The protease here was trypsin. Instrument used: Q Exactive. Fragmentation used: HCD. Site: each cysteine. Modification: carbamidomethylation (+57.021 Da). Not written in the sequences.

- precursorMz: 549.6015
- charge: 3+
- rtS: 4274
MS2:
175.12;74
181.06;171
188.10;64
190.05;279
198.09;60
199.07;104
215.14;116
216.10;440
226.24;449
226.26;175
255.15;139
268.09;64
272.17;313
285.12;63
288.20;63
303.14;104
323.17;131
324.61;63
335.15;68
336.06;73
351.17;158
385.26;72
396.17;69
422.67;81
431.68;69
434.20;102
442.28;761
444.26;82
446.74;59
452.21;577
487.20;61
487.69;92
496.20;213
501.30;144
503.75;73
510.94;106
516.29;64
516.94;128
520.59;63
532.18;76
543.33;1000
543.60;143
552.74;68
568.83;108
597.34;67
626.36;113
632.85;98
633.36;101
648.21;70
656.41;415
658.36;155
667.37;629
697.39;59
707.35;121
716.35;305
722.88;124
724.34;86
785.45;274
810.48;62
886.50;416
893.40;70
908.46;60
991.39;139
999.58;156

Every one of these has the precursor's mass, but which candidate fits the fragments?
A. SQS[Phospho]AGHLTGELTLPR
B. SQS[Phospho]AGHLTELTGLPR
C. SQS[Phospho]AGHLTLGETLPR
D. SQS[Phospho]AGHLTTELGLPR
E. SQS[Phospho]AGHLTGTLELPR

Which one? B, SQS[Phospho]AGHLTELTGLPR. Per candidate, the matched b and y ions number 14 for A, 20 for B, 14 for C, 15 for D and 14 for E.

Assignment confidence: 99%
What each peak is: {"y1": 175.12, "a2": 188.10, "b2-H2O": 198.09, "b2-NH3": 199.07, "internal-LT": 215.14, "b2": 216.10, "y2-NH3": 255.15, "y2": 272.17, "b3-H3PO4": 285.12, "b6^2": 324.61, "y3": 385.26, "b8-H2O^2": 422.67, "b8^2": 431.68, "y4": 442.28, "b9-H2O^2": 487.20, "b9^2": 496.20, "b10-H3PO4^2": 503.75, "precursor-H3PO4^3": 516.94, "y14^3": 520.59, "y5": 543.33, "precursor-H2O^3": 543.60, "b10^2": 552.74, "y10^2": 568.83, "y11^2": 597.34, "y12^2": 632.85, "y12^2 isotope": 633.36, "b6": 648.21, "y6": 656.41, "y13-H3PO4^2": 667.37, "y13-H2O^2": 707.35, "y13^2": 716.35, "y7": 785.45, "y8": 886.50, "b9-H3PO4": 893.40, "b9": 991.39, "y9": 999.58}